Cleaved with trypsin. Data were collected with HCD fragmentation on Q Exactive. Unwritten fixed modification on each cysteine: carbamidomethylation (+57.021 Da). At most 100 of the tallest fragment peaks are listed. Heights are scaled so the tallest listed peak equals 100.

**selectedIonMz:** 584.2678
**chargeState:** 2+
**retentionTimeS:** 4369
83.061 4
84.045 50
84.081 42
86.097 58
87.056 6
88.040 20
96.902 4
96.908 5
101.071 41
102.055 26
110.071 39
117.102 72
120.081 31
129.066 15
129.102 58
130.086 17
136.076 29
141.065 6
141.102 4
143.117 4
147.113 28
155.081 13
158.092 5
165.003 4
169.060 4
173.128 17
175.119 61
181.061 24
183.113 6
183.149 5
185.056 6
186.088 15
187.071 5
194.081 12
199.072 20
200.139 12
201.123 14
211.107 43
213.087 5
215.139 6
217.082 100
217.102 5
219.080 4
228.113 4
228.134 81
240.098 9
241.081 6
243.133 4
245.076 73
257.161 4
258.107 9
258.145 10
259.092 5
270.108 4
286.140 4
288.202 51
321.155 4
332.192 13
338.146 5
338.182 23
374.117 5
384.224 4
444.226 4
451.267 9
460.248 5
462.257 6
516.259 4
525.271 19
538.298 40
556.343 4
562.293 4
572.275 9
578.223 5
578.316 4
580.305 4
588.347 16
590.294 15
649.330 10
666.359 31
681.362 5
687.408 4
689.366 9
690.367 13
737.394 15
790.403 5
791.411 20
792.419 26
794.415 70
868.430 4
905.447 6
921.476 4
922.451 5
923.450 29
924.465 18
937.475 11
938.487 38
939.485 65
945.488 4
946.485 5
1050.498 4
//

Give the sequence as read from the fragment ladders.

The precursor at m/z 584.2678, charge 2+, has a neutral mass of 1166.521 Da.

y series, read from the C-terminus, beginning at water plus a proton (19.018):
y1 175.119: +156.101 = R
y2 338.182: +163.063 = Y
y3 451.267: +113.085 = L/I
y4 538.298: +87.031 = S
y5 666.359: +128.061 = Q
y6 737.394: +71.035 = A
y7 794.415: +57.021 = G
y8 923.450: +129.035 = E
Last y ion to whole peptide (MH+): 244.08 = possibly D + E, or M(+15.99) + P (order not shown)

Series: b; read from: N-terminus; start: a proton (1.007):
b2 245.076: +244.069 = possibly D + E, or M(+15.99) + P (order not shown)
b3 374.117: +129.041 = E

Result: [244.069 Da]EGAQSLYR, incomplete where a mass is shown. L is written for L/I.

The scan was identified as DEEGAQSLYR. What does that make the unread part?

DE accounts for the 244.069 gap (calc. 244.070).
Peptide mass: 1166.520 Da (calculated).

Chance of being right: 99%
Peak assignments: {"84.045": "E-18 immonium", "86.097": "L/I immonium", "88.040": "a1", "101.071": "Q immonium", "102.055": "E immonium", "136.076": "Y immonium", "158.092": "y1-17", "175.119": "y1", "217.082": "a2", "240.098": "internal EGA-18", "245.076": "b2", "258.107": "internal EGA", "321.155": "y2-17", "338.182": "y2", "374.117": "b3", "451.267": "y3", "538.298": "y4", "649.330": "y5-17", "666.359": "y5", "737.394": "y6", "794.415": "y7", "905.447": "y8-18", "923.450": "y8"}